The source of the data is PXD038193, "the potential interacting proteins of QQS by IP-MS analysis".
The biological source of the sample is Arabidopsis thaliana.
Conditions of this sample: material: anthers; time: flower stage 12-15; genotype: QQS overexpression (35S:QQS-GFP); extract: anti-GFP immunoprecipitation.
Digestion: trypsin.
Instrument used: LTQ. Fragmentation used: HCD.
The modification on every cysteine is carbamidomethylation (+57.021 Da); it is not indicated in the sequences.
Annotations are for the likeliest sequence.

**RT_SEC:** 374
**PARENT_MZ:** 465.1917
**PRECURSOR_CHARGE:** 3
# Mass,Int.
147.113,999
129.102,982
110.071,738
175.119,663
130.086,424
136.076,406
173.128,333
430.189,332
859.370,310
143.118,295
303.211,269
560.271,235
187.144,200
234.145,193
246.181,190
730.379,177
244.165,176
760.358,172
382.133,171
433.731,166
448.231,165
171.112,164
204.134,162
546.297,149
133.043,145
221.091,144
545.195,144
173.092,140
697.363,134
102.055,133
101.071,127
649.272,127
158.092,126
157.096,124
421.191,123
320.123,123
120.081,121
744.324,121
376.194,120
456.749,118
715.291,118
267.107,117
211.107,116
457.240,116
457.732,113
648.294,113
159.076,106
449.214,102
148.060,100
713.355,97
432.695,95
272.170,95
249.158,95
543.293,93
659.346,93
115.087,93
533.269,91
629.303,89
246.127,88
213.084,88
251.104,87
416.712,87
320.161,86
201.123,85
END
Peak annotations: 175.119 y1 +R, 303.211 y2 +K, 533.269 y4 +DD, 648.294 y5 +D, 267.107 b2 +HE, 382.133 b3 +D, 545.195 b4 +Y, 158.092 y1-NH3, 744.324 y6-H2O, 102.055 imm. E, 110.071 imm. H, 136.076 imm. Y
Call: HEDYSNDDDKR
Match confidence: near certain
Calculated mass: 1392.5542 Da
Precursor mass error: -0.7 ppm
Bond coverage: 7 of 10
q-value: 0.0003
Stretches of unproven order: H1-E2, S5-N6